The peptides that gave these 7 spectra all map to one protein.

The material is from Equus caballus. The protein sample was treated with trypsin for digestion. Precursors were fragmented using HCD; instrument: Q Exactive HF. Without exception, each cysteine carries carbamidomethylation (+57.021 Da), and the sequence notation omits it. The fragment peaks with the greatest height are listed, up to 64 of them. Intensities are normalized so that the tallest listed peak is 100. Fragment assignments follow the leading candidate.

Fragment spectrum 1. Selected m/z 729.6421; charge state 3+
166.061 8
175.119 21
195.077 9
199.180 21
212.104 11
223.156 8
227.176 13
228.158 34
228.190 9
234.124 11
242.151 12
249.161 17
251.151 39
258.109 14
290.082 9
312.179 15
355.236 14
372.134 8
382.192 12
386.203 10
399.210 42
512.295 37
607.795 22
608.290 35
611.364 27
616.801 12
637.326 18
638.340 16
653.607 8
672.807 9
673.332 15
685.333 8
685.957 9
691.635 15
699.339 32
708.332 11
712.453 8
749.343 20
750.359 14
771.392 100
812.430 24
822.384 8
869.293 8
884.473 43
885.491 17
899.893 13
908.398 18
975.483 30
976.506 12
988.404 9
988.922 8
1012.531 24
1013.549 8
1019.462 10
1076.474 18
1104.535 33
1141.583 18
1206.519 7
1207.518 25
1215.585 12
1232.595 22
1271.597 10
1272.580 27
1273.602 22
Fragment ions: 175.12 y1 +R; 312.18 y2 +H; 399.21 y3 +S; 512.30 y4 +L; 611.36 y5 +V; 771.39 y6 +C; 386.20 y6²⁺; 884.47 y7 +I; 1012.53 y8 +Q; 1141.58 y9 +E; 708.33 y12²⁺ +GGC; 822.38 y14²⁺ +NN; 908.40 y16²⁺ +GD; 988.40 y17²⁺ +C; 212.10 b2 +NP; 372.13 b3 +C; 899.89 y16-NH3²⁺; 195.08 b2-NH3; 869.29 b9-NH3
Suggested sequence: NPCGDNNGGCEQICVLSHR [very high]

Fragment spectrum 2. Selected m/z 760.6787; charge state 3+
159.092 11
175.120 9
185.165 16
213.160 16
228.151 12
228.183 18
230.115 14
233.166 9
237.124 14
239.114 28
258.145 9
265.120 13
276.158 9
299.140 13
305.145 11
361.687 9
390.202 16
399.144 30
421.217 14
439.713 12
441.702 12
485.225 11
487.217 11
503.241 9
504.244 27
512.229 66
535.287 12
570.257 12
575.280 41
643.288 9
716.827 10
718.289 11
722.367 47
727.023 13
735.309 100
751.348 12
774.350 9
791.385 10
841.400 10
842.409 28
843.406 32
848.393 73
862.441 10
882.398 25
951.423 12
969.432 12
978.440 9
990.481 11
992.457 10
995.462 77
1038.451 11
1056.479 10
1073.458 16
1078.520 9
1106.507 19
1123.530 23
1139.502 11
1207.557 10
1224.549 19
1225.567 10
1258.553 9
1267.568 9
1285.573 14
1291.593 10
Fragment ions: 276.16 y2 +EK; 390.20 y3 +N; 504.24 y4 +N; 575.28 y5 +A; 735.31 y6 +C; 848.39 y7 +L; 995.46 y8 +F; 1123.53 y9 +Q; 239.11 b2 +TH; 399.14 b3 +C; 512.23 b4 +L; 305.15 b5²⁺ +P; 722.37 b6 +L; 361.69 b6²⁺; 882.40 b7 +C; 441.70 b7²⁺; 969.43 b8 +S; 485.23 b8²⁺; 1285.57 b11 +STQ; 643.29 b11²⁺; 716.83 b12²⁺ +F; 258.15 y2-H2O; 487.22 y4-NH3; 718.29 y6-NH3; 978.44 y8-NH3; 1106.51 y9-NH3; 1207.56 y10-NH3; 951.42 b8-H2O; 1038.45 b9-H2O; 1139.50 b10-H2O; 570.26 b10-H2O²⁺; 1267.57 b11-H2O; 230.12 TQ internal
Suggested sequence: THCLPLCSSTQFLCANNEK [very high]

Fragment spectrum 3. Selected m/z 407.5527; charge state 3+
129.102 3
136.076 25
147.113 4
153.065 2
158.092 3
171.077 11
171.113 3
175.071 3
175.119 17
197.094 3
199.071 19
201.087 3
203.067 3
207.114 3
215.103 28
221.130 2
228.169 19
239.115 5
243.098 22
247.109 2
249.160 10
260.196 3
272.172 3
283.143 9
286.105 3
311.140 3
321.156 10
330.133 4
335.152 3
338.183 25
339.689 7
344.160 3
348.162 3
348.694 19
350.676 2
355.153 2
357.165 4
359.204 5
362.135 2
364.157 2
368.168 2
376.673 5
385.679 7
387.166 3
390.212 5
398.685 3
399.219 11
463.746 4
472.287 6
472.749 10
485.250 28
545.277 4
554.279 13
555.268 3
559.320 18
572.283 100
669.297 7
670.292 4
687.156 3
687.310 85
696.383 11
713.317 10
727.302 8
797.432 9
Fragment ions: 175.12 y1 +R; 272.17 y2 +P; 359.20 y3 +S; 472.29 y4 +L; 559.32 y5 +S; 696.38 y6 +H; 348.69 y6²⁺; 797.43 y7 +T; 399.22 y7²⁺; 472.75 y8²⁺ +F; 554.28 y9²⁺ +Y; 158.09 y1-NH3; 339.69 y6-H2O²⁺; 390.21 y7-H2O²⁺; 463.75 y8-H2O²⁺; 545.28 y9-H2O²⁺; 249.16 a2; 338.18 HSL internal; 136.08 imm(Y)
Suggested sequence: IYFTHSLSPR [very high]

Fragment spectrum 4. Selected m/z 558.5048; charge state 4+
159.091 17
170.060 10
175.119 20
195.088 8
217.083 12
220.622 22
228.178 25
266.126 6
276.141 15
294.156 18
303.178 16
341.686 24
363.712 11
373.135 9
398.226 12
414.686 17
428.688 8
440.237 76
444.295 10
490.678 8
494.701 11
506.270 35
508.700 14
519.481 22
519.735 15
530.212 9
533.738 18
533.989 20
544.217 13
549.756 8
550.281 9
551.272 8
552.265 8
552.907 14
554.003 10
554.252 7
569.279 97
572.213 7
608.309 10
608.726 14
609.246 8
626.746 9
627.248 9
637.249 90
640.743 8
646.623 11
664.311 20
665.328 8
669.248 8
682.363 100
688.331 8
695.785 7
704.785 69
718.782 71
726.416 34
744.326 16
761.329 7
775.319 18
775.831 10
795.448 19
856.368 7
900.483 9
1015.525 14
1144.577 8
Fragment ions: 175.12 y1 +R; 303.18 y2 +Q; 440.24 y3 +H; 220.62 y3²⁺; 569.28 y4 +E; 682.36 y5 +L; 341.69 y5²⁺; 795.45 y6 +I; 398.23 y6²⁺; 1015.53 y8 +GY; 1144.58 y9 +E; 608.31 y10²⁺ +A; 688.33 y11²⁺ +C; 646.62 y15³⁺; 519.48 y16⁴⁺ +H; 533.74 y17⁴⁺ +G; 294.16 b3 +VGH; 856.37 b7; 428.69 b7²⁺; 508.70 b8²⁺ +C; 544.22 b9²⁺ +A; 637.25 b11²⁺ +EG; 718.78 b12²⁺ +Y; 775.32 b13²⁺ +I; 551.27 y4-H2O; 665.33 y5-NH3; 554.00 precursor-H2O⁴⁺; 554.25 precursor-NH3⁴⁺; 195.09 GH internal; 266.13 HQ internal; 519.74 y16⁴⁺ isotope; 533.99 y17⁴⁺ isotope
Suggested sequence: VGHHQCHCAEGYILEHQR [very high]

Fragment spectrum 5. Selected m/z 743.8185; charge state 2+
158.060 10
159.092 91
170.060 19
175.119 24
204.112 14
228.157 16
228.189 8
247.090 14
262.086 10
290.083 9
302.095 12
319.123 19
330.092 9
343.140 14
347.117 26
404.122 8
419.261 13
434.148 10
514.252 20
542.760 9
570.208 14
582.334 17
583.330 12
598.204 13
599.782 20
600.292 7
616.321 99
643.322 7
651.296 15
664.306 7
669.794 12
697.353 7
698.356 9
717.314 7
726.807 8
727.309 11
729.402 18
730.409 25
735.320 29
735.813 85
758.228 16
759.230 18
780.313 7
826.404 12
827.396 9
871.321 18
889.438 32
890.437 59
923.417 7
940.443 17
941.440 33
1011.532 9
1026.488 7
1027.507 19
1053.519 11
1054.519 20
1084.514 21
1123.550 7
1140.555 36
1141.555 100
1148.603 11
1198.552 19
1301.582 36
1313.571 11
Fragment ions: 175.12 y1 +R; 616.32 y5; 729.40 y6 +I; 889.44 y7 +C; 1026.49 y8 +H; 290.08 b2 +CE; 404.12 b3 +N; 598.20 b5 +GH; 758.23 b6 +C; 871.32 b7 +I; 262.09 a2; 570.21 a5; 735.32 precursor-NH3²⁺; 159.09 imm(W)
Suggested sequence: CENGHCIPASWR [very high]

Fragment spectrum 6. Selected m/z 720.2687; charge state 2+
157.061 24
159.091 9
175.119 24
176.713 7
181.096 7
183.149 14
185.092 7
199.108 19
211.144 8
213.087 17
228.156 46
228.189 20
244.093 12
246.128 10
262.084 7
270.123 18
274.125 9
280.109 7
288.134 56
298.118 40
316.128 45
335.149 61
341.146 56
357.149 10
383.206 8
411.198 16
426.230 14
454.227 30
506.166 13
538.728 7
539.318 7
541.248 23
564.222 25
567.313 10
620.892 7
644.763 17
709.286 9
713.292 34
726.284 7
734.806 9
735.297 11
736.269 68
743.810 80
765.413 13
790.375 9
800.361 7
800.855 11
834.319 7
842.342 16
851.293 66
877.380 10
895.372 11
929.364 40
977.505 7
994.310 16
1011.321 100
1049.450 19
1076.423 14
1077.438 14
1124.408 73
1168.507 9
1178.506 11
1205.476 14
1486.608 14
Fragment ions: 175.12 y1 +R; 335.15 y2 +C; 564.22 y4 +ND; 736.27 y6 +GD; 851.29 y7 +D; 1011.32 y8 +C; 506.17 y8²⁺; 1124.41 y9 +L; 316.13 b2 +EW; 298.12 b2-H2O; 411.20 b3-H2O; 288.13 a2; 159.09 imm(W)
Suggested sequence: EWLCDGDNDCR [very high]

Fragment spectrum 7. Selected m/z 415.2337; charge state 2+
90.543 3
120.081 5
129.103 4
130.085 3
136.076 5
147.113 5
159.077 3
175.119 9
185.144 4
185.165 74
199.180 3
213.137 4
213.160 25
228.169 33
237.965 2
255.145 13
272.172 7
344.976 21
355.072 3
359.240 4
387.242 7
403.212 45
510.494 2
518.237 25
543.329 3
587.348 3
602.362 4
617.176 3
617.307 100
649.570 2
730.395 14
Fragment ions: 175.12 y1 +R; 272.17 y2 +P; 403.21 y3 +M; 518.24 y4 +D; 617.31 y5 +V; 730.40 y6 +I; 213.16 b2 +VI; 255.15 y2-NH3; 185.17 a2
Suggested sequence: VIVDMPR [very high]

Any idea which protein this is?
Low-density lipoprotein receptor-related protein 2 (LRP2, F6ZGI6).